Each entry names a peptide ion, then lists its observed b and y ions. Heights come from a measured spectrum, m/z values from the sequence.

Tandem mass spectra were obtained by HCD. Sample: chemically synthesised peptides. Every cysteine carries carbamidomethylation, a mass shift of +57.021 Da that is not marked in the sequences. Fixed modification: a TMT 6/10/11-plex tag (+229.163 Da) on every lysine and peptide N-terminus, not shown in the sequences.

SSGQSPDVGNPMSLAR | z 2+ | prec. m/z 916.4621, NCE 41
175.119 [96](y1)  246.156 [10](y2)
317.202 [34](b1)  404.234 [23](b2)
461.256 [25](b3)  589.314 [56](b4)
674.365 [38](y6)  676.346 [52](b5)
788.408 [6](y7)  845.430 [19](y8)
888.426 [76](b7)  944.498 [100](y9)
987.494 [12](b8)  1044.516 [15](b9)
1059.525 [9](y10)  1156.578 [26](y11)
1158.559 [31](b10)  1243.610 [10](y12)
1371.669 [3](y13)  1386.652 [4](b12)
1428.690 [5](y14)  1515.722 [6](y15)

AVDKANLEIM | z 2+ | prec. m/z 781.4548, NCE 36
150.058 [2](y1)  263.142 [2](y2)
301.207 [12](b1)  400.276 [6](b2)
472.302 [6](b5(2+))  515.303 [24](b3)
529.324 [41](b6(2+))  585.866 [27](b7(2+))
650.387 [100](b8(2+))  706.929 [17](b9(2+))
1047.607 [4](y7)  1057.641 [2](b6)
1162.634 [1](y8)  1261.702 [1](y9)
1299.767 [1](b8)

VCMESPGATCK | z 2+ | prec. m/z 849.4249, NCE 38
329.239 [69](b1)  376.276 [35](y1)
431.736 [4](y6(2+))  489.269 [55](b2)
536.306 [35](y2)  620.310 [28](b3)
637.354 [35](y3)  708.391 [16](y4)
749.352 [69](b4)  765.413 [15](y5)
836.384 [52](b5)  862.465 [100](y6)
949.497 [39](y7)  990.459 [12](b7)
1061.496 [14](b8)  1078.540 [12](y8)
1162.543 [5](b9)  1209.581 [7](y9)
1322.574 [2](b10)  1369.611 [12](y10)

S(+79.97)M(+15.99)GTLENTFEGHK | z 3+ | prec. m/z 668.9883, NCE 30
257.171 [42](y2(2+))  285.682 [49](y3(2+))
350.203 [30](y4(2+))  376.276 [100](y1)
397.169 [15](b1)  423.737 [30](y5(2+))
474.261 [21](y6(2+))  513.335 [44](y2)
531.282 [25](y7(2+))  570.356 [96](y3)
595.804 [5](y8(2+))  699.399 [63](y4)
702.273 [6](b4)  731.380 [6](y11(2+))
815.357 [10](b5)  846.467 [33](y5)
944.400 [15](b6)  947.515 [9](y6)
1061.558 [7](y7)  1190.600 [3](y8)

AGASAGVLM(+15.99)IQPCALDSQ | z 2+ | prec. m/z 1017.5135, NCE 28
147.076 [5](y1)  234.108 [9](y2)
301.207 [1](b1)  349.135 [4](y3)
429.266 [6](b3)  462.219 [6](y4)
516.298 [4](b4)  533.257 [7](y5)
587.335 [7](b5)  644.357 [3](b6)
693.287 [2](y6)  743.425 [24](b7)
790.340 [90](y7)  856.509 [23](b8)
918.399 [10](y8)  1003.544 [27](b9)
1031.483 [2](y9)  1116.628 [34](b10)
1178.518 [1](y10)  1244.687 [100](b11)
1291.602 [2](y11)  1501.770 [3](b13)
1572.807 [3](b14)